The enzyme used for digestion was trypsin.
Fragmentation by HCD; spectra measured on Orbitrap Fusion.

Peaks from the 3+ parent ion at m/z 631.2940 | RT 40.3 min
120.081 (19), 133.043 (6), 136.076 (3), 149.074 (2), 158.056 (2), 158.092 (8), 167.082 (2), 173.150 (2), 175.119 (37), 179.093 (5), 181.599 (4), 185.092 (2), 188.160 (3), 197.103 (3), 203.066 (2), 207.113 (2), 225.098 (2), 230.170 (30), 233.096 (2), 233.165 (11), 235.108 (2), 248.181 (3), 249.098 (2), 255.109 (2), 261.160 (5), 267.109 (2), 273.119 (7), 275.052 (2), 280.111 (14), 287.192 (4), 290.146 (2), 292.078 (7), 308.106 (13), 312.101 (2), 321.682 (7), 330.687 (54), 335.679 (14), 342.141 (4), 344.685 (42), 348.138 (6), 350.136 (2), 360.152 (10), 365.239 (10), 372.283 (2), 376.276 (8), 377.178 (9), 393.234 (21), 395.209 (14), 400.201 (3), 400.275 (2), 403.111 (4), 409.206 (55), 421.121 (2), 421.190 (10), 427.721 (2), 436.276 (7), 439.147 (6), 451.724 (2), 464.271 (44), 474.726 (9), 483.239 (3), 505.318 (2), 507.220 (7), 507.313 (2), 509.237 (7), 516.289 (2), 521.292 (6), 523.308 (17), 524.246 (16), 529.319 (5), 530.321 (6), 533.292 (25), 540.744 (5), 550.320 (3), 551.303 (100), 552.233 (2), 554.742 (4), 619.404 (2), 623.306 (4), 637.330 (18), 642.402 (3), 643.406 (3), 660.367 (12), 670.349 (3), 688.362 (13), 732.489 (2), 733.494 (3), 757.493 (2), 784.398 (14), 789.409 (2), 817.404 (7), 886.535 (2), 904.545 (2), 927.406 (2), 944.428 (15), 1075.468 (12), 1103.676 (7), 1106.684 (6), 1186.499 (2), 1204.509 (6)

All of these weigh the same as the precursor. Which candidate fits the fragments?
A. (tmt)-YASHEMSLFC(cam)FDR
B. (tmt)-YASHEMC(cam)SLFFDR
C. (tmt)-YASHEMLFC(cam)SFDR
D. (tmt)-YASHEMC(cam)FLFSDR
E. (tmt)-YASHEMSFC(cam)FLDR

The answer is D. Matched b and y fragment ions: 13 for A, 15 for B, 14 for C, 18 for D and 13 for E.

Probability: 99%
Fragment assignments:
- immonium F, 120.081
- immonium C(cam), 133.043
- immonium Y, 136.076
- y1-NH3, 158.092
- y1, 175.119
- internal-SH-CO, 197.103
- internal-SD, 203.066
- internal-FS-CO, 207.113
- internal-SH, 225.098
- cleaved tag, 230.170
- internal-FL-CO, 233.165
- internal-FS, 235.108
- internal-HE-H2O, 249.098
- internal-FL, 261.160
- internal-HE, 267.109
- y2-NH3, 273.119
- internal-C(cam)F-CO, 280.111
- y2, 290.146
- internal-MC(cam), 292.078
- internal-C(cam)F, 308.106
- b4-H2O^2, 335.679
- b4^2, 344.685
- internal-FSD, 350.136
- y3-NH3, 360.152
- a1, 365.239
- y3, 377.178
- b1, 393.234
- b5-H2O^2, 400.201
- internal-EMC(cam)-H2O, 403.111
- b5^2, 409.206
- internal-EMC(cam), 421.121
- internal-C(cam)FL, 421.190
- a2, 436.276
- internal-MC(cam)F, 439.147
- b2, 464.271
- b6^2, 474.726
- y4-NH3, 507.220
- a3, 523.308
- y4, 524.246
- b3-H2O, 533.292
- b3, 551.303
- internal-MC(cam)FL, 552.233
- b7^2, 554.742
- y5, 637.330
- a4, 660.367
- b4-H2O, 670.349
- b4, 688.362
- y6, 784.398
- a5, 789.409
- b5, 817.404
- y7-NH3, 927.406
- y7, 944.428
- y8, 1075.468
- y9-H2O, 1186.499
- y9, 1204.509